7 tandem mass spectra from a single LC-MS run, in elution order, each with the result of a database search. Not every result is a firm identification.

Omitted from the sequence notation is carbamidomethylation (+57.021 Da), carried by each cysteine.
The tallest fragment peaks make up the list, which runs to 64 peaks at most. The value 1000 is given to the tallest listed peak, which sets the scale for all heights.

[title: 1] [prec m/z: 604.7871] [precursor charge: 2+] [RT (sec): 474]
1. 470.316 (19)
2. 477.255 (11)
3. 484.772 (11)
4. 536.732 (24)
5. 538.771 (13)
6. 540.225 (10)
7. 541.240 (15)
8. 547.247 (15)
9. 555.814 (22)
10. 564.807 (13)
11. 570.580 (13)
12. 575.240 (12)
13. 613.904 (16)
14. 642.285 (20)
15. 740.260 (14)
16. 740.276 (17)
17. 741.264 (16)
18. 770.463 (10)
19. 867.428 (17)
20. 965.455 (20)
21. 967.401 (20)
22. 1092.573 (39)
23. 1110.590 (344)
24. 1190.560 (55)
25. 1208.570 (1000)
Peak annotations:
740.260  b6
642.285  b6-H3PO4
867.428  b8-H3PO4
1208.570  parent
Peptide: RDS(ph)TEAPKPK
Confidence in the match: toss-up
Lower-ranked matches: RDST(ph)EAPKPK - long shot
The doubt is over which residue is modified.

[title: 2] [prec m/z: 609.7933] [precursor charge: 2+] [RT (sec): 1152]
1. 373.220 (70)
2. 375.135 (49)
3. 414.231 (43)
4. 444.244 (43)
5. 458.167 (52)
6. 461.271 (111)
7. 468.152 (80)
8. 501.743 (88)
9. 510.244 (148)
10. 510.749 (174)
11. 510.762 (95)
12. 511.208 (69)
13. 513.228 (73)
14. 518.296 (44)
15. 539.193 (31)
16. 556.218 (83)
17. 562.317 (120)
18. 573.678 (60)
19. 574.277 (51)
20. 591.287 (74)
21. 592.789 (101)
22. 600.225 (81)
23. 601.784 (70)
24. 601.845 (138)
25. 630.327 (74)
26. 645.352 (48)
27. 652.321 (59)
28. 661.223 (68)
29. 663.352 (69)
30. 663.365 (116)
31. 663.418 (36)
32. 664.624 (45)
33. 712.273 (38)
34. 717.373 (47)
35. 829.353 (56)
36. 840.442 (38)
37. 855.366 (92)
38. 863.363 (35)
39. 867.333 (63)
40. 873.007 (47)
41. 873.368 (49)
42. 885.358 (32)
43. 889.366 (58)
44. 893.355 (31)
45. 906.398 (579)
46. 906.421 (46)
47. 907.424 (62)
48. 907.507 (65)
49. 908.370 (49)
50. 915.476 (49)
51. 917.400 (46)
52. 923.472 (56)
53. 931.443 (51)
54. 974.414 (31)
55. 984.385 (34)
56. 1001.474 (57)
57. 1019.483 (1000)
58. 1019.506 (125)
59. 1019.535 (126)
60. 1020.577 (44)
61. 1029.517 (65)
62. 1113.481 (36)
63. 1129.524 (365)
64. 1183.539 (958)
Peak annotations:
461.271  y4
562.317  y5
663.365  y6
906.398  y7
1019.483  y8
510.244  y8^2+
574.277  y9^2+
556.218  b4
444.244  y4-NH3
645.352  y6-H2O
889.366  y7-NH3
1001.474  y8-H2O
1129.524  y9-H2O
539.193  b4-NH3
458.167  internal-LY(ph)T
510.749  y8^2+ M+1
Peptide: AQLY(ph)TTNTVK
Confidence in the match: near certain
Modified residues: phosphorylation on Y4
Elemental formula: C50H84N13O20P
Monoisotopic mass: 1217.5693 Da
Precursor error: +2.2 ppm
Organism: Homo sapiens

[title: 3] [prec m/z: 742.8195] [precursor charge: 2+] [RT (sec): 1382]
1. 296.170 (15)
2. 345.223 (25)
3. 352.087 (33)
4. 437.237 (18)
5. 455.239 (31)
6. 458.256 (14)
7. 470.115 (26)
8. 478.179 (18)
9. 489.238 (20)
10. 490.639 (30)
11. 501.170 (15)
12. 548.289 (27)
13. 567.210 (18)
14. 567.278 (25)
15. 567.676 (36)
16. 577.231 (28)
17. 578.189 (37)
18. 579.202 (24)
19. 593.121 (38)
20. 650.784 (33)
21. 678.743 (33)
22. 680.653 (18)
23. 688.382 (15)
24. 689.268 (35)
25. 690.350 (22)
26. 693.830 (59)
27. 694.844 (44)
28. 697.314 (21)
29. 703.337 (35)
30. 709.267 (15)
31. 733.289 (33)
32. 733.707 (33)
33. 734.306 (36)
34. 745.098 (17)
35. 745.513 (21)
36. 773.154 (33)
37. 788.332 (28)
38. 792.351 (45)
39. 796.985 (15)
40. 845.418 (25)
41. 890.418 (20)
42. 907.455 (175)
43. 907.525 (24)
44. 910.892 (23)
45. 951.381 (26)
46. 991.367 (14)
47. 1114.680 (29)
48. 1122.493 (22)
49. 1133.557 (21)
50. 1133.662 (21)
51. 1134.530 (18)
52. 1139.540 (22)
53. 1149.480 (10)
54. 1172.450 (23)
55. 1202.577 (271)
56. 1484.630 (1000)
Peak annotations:
697.314  y6
907.455  y8
1133.557  y10
567.278  y10^2+
650.784  y11^2+
352.087  b3
578.189  b5
788.332  b7
951.381  b8
890.418  y8-NH3
1202.577  y11-H3PO4
690.350  b7-H3PO4
693.830  parent-H3PO4^2+
734.306  parent-NH3^2+
1484.630  parent
Peptide: SPS(ph)PEPIYNSEGK
Confidence in the match: likely
Lower-ranked matches: S(ph)PSPEPIYNSEGK - long shot
The doubt is over which residue is modified.
Organism: Homo sapiens

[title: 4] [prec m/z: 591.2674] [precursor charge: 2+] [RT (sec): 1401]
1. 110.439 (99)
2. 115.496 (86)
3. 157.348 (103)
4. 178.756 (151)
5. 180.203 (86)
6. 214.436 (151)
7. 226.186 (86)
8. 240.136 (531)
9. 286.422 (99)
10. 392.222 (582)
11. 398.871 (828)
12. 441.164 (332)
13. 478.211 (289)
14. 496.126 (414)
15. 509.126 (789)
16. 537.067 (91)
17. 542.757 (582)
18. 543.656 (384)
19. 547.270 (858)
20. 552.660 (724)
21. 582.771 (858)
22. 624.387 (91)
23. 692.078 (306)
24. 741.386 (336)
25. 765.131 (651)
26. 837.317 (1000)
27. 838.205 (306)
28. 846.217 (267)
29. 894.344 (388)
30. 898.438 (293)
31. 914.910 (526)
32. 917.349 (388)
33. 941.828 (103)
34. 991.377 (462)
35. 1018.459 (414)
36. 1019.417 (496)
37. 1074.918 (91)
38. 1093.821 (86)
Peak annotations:
1018.459  y8
837.317  b6
894.344  b7
Peptide: YVY(ph)GHHGIR
Confidence in the match: very likely
Modified residues: phosphorylation on Y3
Elemental formula: C51H73N16O15P
Monoisotopic mass: 1180.5179 Da
Precursor error: +2.0 ppm
Organism: Homo sapiens

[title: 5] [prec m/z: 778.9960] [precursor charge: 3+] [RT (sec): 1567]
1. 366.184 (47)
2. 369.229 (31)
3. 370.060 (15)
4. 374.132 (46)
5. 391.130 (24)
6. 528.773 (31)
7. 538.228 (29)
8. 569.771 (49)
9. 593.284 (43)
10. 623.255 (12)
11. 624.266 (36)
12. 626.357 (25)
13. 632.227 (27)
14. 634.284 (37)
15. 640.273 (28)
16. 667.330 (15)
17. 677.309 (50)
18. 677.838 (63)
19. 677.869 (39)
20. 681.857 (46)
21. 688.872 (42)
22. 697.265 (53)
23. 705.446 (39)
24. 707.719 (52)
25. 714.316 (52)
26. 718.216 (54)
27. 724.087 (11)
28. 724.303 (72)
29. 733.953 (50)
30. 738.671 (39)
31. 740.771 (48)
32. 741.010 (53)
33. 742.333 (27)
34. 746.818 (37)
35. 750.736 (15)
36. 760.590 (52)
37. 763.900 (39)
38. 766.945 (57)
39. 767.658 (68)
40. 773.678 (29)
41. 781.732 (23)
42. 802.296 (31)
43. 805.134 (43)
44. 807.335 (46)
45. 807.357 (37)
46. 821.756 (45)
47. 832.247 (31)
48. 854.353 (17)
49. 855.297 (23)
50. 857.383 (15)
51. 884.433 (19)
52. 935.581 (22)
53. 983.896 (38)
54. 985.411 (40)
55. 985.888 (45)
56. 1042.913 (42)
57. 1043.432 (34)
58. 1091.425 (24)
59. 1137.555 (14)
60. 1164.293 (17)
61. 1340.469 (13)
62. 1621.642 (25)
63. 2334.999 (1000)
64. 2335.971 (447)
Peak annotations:
369.229  y3
623.255  y5
724.303  y6
985.411  y17^2+
1042.913  y18^2+
366.184  b3
1137.555  b10
677.309  b12^2+
983.896  b17^2+
2334.999  parent
Peptide: LHDFLAHSSEESEETSS(ph)PPR
Confidence in the match: likely
Lower-ranked matches: LHDFLAHSSEESEETS(ph)SPPR - long shot
The doubt is over which residue is modified.
Organism: Homo sapiens

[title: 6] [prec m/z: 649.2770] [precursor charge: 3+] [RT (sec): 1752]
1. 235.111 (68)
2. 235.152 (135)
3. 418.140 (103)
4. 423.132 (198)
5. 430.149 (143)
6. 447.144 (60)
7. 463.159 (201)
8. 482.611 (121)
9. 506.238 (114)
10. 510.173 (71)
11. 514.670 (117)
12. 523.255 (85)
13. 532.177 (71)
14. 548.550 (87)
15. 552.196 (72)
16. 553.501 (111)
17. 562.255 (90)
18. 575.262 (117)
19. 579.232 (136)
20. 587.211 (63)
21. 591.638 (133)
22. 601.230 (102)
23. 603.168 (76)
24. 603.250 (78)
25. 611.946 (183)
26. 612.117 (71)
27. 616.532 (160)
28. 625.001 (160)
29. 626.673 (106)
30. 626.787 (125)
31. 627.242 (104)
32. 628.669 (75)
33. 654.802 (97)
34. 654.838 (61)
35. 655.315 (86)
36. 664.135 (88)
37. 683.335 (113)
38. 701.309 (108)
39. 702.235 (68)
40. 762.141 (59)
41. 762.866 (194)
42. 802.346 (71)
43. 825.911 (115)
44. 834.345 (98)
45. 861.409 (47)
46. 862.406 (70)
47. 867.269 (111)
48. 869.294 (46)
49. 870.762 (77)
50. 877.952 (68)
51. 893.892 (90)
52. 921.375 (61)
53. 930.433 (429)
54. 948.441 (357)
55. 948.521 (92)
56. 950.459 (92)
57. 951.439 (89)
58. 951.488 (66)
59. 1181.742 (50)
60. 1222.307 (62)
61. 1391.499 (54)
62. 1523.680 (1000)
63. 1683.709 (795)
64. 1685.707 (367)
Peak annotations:
861.409  y6
948.441  y7
654.802  y10^2+
1523.680  y12
1683.709  y13
423.132  b3
930.433  y7-H2O
867.269  b7-H2O
235.111  a2
463.159  internal-CSQS
587.211  internal-TY(ph)EL
Peptide: DFCSQSCLSTY(ph)ELKK
Confidence in the match: very likely
Modified residues: phosphorylation on Y11
Elemental formula: C79H125N20O31PS2
Monoisotopic mass: 1944.7999 Da
Precursor error: +4.8 ppm
Organism: Homo sapiens

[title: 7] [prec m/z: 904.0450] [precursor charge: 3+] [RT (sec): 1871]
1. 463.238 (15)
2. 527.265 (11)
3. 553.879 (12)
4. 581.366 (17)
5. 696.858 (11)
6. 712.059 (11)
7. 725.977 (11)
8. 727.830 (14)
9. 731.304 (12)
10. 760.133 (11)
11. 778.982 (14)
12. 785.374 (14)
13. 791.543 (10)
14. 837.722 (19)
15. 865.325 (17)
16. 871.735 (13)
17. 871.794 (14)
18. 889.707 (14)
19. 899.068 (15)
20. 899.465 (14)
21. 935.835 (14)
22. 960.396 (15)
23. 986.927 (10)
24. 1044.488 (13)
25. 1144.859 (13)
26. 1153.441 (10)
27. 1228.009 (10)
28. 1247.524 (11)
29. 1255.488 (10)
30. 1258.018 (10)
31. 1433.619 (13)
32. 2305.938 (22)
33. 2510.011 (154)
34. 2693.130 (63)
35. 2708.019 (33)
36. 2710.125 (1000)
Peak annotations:
960.396  y14^2+
2305.938  y18
1153.441  y18^2+
2510.011  y20
1255.488  y20^2+
2710.125  parent
Peptide: TVGFGTNNSEHITY(ph)LEHNPY(ph)EK
Confidence in the match: toss-up
Lower-ranked matches: TVGFGTNNS(ph)EHITY(ph)LEHNPYEK - long shot
The doubt is over which residue is modified.

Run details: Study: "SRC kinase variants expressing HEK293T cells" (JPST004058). Organism: Homo sapiens. Conditions of this sample: strain: HEK293T; material: cell lysate; extract: TiO2 phosphopeptide enrichment. Digestion protease: trypsin.